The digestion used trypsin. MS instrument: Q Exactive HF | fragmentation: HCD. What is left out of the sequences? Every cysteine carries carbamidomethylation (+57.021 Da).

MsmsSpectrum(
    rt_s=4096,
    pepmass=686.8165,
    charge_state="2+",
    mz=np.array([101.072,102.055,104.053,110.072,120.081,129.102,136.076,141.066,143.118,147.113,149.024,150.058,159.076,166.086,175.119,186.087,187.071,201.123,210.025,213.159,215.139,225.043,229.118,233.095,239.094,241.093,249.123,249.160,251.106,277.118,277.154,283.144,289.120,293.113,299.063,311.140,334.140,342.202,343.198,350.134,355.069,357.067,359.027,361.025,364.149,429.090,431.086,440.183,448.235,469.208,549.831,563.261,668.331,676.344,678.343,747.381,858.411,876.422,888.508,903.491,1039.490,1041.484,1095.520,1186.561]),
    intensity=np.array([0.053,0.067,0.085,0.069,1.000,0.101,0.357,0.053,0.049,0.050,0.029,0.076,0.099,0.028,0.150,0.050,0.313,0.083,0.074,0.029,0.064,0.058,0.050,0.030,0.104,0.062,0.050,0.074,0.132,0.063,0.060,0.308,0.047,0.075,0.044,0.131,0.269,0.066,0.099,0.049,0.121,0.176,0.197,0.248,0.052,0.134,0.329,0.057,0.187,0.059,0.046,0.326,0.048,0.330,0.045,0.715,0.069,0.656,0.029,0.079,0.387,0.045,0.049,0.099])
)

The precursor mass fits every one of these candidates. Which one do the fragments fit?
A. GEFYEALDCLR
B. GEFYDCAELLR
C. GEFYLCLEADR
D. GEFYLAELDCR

It's A: GEFYEALDCLR.

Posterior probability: 99%
Peak assignments:
imm. E: 102.055
imm. F: 120.081
imm. Y: 136.076
a2: 159.076
y1: 175.119
b2: 187.071
LD-CO internal: 201.123
LD internal: 229.118
EF-CO internal: 249.123
EF internal: 277.118
FY-CO internal: 283.144
YE internal: 293.113
FY internal: 311.140
b3: 334.140
YEA internal: 364.149
EFY internal: 440.183
y3: 448.235
y4: 563.261
y5: 676.344
y6: 747.381
y7-H2O: 858.411
y7: 876.422
y8: 1039.490
y9: 1186.561